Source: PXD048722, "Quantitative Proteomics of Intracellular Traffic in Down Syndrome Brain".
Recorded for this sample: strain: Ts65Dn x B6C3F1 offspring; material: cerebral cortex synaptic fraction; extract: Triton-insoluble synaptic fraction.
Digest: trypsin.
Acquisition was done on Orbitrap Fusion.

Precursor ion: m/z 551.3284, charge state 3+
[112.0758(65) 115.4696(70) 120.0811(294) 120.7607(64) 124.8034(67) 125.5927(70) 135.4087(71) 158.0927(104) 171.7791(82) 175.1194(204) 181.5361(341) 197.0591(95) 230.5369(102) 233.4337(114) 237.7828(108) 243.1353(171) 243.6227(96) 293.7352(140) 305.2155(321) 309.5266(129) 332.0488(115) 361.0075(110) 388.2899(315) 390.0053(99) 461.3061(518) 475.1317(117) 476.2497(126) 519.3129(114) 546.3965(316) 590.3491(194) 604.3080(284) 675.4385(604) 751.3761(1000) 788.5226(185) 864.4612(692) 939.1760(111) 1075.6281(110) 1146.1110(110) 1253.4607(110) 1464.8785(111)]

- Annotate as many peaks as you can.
  y1 +R = 175.1194; y4 +ETA = 476.2497; y5 +Q = 604.3080; y6 +F = 751.3761; y7 +I = 864.4612; b2 +LK(tmtpro) = 546.3965; b3 +E = 675.4385; b4 +L = 788.5226; y1-NH3 = 158.0927; int. EL = 243.1353; imm. F = 120.0811; tag ion = 305.2155

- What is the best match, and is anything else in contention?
  LK(tmtpro)ELIFQETAR
Match probability: 99%

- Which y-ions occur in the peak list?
  y1, y4, y5, y6 and y7.

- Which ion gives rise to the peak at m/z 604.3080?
  The annotation at m/z 604.3080 is y5, which stands for the last 5 residues (QETAR), charge 1+.

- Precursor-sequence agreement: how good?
  Theoretical m/z 551.3283; mass error +0.3 ppm.